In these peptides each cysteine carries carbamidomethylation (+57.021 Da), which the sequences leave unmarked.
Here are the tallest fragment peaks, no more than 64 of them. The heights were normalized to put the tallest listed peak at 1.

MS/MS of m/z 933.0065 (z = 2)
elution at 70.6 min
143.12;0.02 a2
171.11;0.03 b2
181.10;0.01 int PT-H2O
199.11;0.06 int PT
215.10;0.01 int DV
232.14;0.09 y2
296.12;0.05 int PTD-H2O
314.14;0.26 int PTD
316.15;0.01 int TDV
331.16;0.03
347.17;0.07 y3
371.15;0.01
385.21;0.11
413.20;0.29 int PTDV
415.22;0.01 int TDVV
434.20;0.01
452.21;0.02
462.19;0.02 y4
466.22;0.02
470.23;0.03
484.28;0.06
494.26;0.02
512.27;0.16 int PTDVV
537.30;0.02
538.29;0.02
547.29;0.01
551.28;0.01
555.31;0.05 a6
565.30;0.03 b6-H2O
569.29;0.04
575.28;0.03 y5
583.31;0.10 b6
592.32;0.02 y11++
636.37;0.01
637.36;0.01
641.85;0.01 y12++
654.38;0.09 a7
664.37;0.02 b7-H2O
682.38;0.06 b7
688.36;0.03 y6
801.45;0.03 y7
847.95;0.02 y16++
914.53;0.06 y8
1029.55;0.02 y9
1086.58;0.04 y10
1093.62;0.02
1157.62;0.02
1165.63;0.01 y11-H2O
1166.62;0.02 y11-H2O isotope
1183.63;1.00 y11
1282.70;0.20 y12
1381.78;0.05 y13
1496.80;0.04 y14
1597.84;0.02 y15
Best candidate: GLPTDVVPGDILLLDDGR 99%
PTMs: none; Calculated mass: 1863.9942 Da; Cleavages seen: 15 of 17; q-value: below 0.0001; From protein: Pyruvate kinase (pyk, A0A6L9JL40); Taxon: Photorhabdus laumondii; Order not shown by the fragments: G1-L2, G17-R18

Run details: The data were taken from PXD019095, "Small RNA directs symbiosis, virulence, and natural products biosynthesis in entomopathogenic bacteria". Origin (species): Photorhabdus laumondii. Digestion protease: trypsin. Acquisition was done on Q Exactive.